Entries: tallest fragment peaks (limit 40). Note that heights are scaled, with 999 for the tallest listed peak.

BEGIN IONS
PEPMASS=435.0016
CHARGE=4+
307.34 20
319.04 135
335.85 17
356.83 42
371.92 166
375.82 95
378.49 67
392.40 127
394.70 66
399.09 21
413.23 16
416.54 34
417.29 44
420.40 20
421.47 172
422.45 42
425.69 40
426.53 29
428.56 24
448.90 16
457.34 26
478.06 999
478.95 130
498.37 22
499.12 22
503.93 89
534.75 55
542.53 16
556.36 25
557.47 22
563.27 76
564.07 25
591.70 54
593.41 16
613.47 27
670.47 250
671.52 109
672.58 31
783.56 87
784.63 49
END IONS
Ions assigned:
  371.92 y6^2
  421.47 y7^2 +V
  478.06 y8^2 +I
  319.04 y8^3
  375.82 y10^3 +GI
  591.70 y11^2 +G
  503.93 y14^3 +IDV
  457.34 b4
  556.36 b5 +V
  613.47 b6 +G
  670.47 b7 +G
  783.56 b8 +I
  392.40 b8^2 or y3-17
  671.52 b7+i
  784.63 b8+i
Assignment: LDIDVGGIIVPHVHPR (confidence 99%)
Elemental formula: C79H129N23O21; Monoisotopic mass: 1735.9733 Da; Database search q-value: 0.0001; Precursor neutral mass: 1735.977 Da; Residues the ladder does not order: L1-D2, I3-D4, P11-R16

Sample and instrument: The biological material was derived from Selaginella moellendorffii. Cleavage enzyme: trypsin. Tandem mass spectra were obtained on Orbitrap Fusion Lumos. Expect fragment mass errors of up to 0.5 m/z.